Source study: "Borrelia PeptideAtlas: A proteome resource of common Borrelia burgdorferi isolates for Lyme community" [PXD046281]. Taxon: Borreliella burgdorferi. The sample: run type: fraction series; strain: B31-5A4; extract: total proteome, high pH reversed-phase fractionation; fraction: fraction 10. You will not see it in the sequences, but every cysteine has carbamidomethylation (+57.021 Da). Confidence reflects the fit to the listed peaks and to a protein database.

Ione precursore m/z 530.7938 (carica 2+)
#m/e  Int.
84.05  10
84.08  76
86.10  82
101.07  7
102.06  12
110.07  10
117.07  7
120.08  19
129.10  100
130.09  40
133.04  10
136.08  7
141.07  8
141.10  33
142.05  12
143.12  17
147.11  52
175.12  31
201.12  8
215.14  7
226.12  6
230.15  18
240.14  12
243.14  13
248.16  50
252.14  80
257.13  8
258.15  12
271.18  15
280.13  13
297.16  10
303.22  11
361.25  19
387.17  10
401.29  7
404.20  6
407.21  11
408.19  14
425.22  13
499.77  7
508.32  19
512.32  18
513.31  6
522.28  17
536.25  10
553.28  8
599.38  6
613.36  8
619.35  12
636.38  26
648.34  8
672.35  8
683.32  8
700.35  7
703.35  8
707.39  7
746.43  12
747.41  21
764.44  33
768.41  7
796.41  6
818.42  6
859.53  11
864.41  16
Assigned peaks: no assignments
Candidates: unidentified
Precursor neutral mass: 1059.573 Da